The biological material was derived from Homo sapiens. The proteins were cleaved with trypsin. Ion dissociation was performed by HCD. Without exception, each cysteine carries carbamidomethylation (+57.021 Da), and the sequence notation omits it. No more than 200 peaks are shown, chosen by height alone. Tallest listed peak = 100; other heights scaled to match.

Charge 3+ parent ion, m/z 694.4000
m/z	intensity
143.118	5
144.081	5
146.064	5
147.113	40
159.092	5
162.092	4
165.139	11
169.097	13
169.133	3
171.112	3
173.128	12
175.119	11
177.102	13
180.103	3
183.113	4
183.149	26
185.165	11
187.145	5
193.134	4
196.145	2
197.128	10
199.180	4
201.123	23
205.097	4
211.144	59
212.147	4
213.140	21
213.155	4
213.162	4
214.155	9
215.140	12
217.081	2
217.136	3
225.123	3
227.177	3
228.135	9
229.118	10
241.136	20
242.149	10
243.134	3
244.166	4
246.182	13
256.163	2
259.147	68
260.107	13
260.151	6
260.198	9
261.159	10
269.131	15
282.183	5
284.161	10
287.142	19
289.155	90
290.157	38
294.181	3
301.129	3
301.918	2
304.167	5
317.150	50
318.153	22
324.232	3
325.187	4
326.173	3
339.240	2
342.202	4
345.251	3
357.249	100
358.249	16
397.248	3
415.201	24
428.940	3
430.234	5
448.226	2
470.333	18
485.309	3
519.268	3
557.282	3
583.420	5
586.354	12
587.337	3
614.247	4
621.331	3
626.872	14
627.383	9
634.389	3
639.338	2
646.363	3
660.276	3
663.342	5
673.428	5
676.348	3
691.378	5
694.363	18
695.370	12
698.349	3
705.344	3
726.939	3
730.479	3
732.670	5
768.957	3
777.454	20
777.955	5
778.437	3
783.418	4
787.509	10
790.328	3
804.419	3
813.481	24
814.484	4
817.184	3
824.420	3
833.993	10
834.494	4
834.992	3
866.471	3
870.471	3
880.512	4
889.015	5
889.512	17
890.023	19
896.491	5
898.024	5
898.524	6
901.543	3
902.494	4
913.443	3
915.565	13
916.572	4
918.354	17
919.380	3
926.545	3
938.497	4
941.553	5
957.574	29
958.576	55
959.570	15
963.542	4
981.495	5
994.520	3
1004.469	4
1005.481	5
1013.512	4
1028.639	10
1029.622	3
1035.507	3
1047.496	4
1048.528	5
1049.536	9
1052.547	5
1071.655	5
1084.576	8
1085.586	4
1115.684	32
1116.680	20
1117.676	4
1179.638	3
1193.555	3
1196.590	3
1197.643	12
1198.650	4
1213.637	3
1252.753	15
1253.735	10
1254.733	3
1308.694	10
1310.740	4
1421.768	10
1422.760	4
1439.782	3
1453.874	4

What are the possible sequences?
(+42.01)-LMQITSLHSLNAFLLPIK
Certainty: 0.99
Other candidates: -

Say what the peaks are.
147.113 y1
259.147 a2
260.151 a2 M+1
260.198 y2
269.131 b2-H2O
287.142 b2
339.240 y3-H2O
357.249 y3
358.249 y3 M+1
415.201 b3
470.333 y4
583.420 y5
626.872 y11^2
676.348 b12^2
698.349 b6-H2O
726.939 y13^2
730.479 y6
777.454 y14^2
777.955 y14^2 M+1
833.993 y15^2
834.494 y15^2 M+1
834.992 y15^2 M+2
889.015 y16-H2O^2
889.512 y16-NH3^2
898.024 y16^2
898.524 y16^2 M+1
902.494 b16-H2O^2
915.565 y8
916.572 y8 M+1
963.542 y17^2
1028.639 y9
1115.684 y10
1116.680 y10 M+1
1117.676 y10 M+2
1252.753 y11

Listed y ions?
y1, y2, y3, y4, y5, y6, y8, y9, y10, y11, y13, y14, y15, y16 and y17.

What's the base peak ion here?
m/z 357.249 represents y3, namely the last 3 residues (PIK), charge 1+.

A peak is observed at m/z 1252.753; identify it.
Peak m/z 1252.753 -> y11: the last 11 residues (HSLNAFLLPIK), charge 1+.

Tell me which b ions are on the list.
b2, b3 and b12.